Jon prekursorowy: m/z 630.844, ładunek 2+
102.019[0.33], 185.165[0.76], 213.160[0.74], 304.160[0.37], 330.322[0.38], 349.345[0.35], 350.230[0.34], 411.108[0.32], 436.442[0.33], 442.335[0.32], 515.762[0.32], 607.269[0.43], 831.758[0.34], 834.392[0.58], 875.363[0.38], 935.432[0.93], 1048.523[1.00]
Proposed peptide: VILTNLSTDER - 0.99
Modified residues: none
Formula: C53H93N15O20
Theoretical neutral mass: 1259.6721 Da
Matched intensity: 62%
Cleavages seen: 5 of 10
Precursor neutral mass: 1259.673 Da
Peak labels: {"a2": 185.165, "b2": 213.160, "y2": 304.160, "y9-H2O^2+": 515.762, "y5": 607.269, "y7": 834.392, "y8": 935.432, "y9": 1048.523}

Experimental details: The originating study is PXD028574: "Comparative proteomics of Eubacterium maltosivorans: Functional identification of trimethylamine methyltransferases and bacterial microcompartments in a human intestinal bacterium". Sample source (organism): Eubacterium maltosivorans. Experimental condition: material: cells; medium: basal medium with 2.5 g/L peptone and 2.5 g/L yeast extract; time: late exponential phase. Cleavage enzyme: trypsin. Instrument used: Orbitrap Exploris 480. Fragmentation used: HCD.